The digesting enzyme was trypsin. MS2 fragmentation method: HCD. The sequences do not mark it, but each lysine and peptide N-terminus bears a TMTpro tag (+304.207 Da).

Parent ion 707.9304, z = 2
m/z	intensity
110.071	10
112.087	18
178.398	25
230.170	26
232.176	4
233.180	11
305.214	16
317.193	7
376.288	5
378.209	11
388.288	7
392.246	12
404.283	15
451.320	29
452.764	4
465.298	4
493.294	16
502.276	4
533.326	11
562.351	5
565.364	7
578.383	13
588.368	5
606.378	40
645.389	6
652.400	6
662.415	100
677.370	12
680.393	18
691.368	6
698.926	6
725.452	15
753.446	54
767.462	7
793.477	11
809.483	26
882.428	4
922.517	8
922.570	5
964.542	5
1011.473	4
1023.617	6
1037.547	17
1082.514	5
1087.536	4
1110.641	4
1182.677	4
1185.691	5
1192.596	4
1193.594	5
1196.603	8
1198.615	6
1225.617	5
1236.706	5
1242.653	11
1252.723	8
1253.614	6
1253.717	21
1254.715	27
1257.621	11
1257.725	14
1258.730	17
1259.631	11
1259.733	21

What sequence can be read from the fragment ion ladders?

Precursor: m/z 707.9304; charge: 2+; neutral mass: 1413.846 Da.

y ladder, read from the C-terminal end, beginning with water plus a proton (19.018):
y1 451.320: +432.302 = K(+304.21)
y2 565.364: +114.044 = N
y3 662.415: +97.051 = P
y4 809.483: +147.068 = F
y5 922.570: +113.087 = L/I
y6 1023.617: +101.047 = T
Remainder from the last y ion to MH+: 391.24 = S with the terminal +304.21

b fragments, read from the N-terminus, starting with one proton (1.007):
b1 392.246: +391.239 = S with the terminal +304.21
b2 493.294: +101.048 = T
b3 606.378: +113.084 = L/I
b4 753.446: +147.068 = F
b6 964.542: +211.096 = a gap, perhaps N + P
Last b ion to whole peptide (MH+, less water): 432.30 = K(+304.21)

The matched peptide is STLFPNK, calculated mass 1413.848 Da. These steps cannot tell L from I.

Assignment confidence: very high
Annotated peaks: 662.42 y3 | 753.45 b4 | 606.38 b3 | 451.32 y1 | 809.48 y4 | 493.29 b2 | 305.21 cleaved tag | 725.45 a4 | 578.38 a3 | 392.25 b1 | 565.36 y2 | 698.93 parent-H2O++ | 645.39 y3-NH3 | 1023.62 y6 | 964.54 b6 | 588.37 b3-H2O | 922.57 y5 | 465.30 a2